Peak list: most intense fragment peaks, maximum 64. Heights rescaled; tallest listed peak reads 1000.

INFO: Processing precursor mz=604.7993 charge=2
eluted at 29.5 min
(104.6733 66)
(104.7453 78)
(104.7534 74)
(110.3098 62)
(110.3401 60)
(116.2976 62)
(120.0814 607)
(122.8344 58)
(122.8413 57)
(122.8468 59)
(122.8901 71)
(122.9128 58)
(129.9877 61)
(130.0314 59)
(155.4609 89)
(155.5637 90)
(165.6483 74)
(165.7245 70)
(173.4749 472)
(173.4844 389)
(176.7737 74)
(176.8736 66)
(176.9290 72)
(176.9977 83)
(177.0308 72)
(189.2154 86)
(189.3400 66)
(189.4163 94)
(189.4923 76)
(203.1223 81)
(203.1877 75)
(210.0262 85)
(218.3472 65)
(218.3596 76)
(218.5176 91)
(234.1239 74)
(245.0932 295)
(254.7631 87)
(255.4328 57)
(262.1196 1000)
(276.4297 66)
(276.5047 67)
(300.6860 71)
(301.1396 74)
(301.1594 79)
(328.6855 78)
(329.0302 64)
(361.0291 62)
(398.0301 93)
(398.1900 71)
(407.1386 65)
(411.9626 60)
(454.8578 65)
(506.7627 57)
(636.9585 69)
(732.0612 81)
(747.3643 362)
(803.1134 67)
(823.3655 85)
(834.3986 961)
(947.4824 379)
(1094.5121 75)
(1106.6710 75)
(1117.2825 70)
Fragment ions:
| m/z | ion |
|---|---|
| 120.0814 | imm. F |
| 234.1239 | a2 |
| 245.0932 | b2-NH3 |
| 262.1196 | b2 |
| 747.3643 | y7 |
| 834.3986 | y8 |
| 947.4824 | y9 |
Peptide: FNISSADQAQK (fairly confident, 90%)
Formula: C51H81N15O19 | Precursor mass error: +0.6 ppm | Organism: Nitratidesulfovibrio vulgaris | Measured neutral mass: 1207.584 Da

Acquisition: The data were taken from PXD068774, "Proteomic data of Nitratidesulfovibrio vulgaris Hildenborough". Sample: Nitratidesulfovibrio vulgaris str. Hildenborough. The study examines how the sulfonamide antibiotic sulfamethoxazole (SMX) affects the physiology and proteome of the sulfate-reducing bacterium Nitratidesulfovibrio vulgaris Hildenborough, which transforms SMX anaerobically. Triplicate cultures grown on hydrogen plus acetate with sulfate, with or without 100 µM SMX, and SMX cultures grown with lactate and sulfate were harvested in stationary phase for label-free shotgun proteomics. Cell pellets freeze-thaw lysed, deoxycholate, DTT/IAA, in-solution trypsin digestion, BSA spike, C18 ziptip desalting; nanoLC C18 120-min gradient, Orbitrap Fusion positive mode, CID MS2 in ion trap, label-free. The digest was prepared with trypsin. Which instrument and fragmentation? Orbitrap Fusion and HCD.